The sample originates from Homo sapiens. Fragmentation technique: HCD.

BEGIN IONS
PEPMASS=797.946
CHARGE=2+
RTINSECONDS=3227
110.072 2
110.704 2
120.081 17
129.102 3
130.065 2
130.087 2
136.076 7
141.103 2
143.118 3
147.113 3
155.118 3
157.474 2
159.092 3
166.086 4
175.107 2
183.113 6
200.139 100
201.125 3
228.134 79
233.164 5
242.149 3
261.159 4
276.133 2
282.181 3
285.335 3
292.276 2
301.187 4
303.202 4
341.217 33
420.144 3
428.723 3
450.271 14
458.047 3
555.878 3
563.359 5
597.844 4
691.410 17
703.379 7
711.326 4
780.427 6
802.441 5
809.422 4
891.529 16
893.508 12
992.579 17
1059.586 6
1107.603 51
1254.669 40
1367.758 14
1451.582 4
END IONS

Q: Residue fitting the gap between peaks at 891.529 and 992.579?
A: Measured gap 101.050 versus residue mass 101.048: a match to threonine (T).

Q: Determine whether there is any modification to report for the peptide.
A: Yes. Modification(s): deamidation on N5.

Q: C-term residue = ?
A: Lysine, i.e. K.

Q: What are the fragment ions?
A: {"Imm-F": 120.08, "y1-H2O+": 129.10, "y1-NH3+": 130.09, "y1+": 147.11, "int(SL-H2O)": 183.11, "a2+": 200.14, "int(SL)": 201.13, "b2+": 228.13, "int(IF-CO)": 233.16, "int(LGA)": 242.15, "int(IF)": 261.16, "y3+": 303.20, "b3+": 341.22, "y4+": 450.27, "y5+": 563.36, "y7+": 691.41, "y9+": 891.53, "y10+": 992.58, "y11+": 1107.60, "y12+": 1254.67, "y13+": 1367.76}

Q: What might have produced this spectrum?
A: NIIFN[+0.9840]TSLGAIFGVK - near certain, 99%

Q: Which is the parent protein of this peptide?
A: Sulfide:quinone oxidoreductase, mitochondrial (SQOR, Q9Y6N5), residues 226 to 240.